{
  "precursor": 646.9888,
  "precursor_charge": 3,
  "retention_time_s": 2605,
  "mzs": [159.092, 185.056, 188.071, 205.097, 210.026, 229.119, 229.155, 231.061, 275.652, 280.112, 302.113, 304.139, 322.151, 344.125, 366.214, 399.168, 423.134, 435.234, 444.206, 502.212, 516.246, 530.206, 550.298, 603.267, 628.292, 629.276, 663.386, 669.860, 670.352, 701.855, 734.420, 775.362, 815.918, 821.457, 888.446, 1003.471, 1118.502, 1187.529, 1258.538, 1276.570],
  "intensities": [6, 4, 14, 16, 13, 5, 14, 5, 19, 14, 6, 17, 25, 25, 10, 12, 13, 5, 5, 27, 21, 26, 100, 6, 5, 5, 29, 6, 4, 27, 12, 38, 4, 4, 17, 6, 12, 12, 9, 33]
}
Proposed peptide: KADEPSFIDDSAIPSHPL (very high, 99%)
Modifications: none; Calculated mass: 1937.9371 Da; Precursor error: +3.9 ppm; Backbone bonds with an ion: 11 of 17; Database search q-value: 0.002; Observed mass: 1937.945 Da; Residues whose order the peaks leave open: K1-E4, P5-S6, P14-S15, P17-L18
Fragment matches:
y5 550.298
b7 775.362
b12 1276.570
y6 663.386
int PSH 322.151
y5++ 275.652
b8 888.446
int PSH-H2O 304.139
y2 229.155
b11-H2O 1187.529
y7 734.420
b10 1118.502
y3 366.214
b9 1003.471
b11++ 603.267
int DD 231.061
b6 628.292
y4-H2O 435.234
int ID 229.119
b4 444.206
y8 821.457

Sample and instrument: Sample conditions: organism: Tityus metuendus; material: crude soluble venom; extract: multi-enzymatic limited digestion (trypsin, Glu-C, chymotrypsin); method: nanoLC-MS/MS, Q Exactive Plus, positive mode, DDA Top12. The experiment used HCD for fragmentation.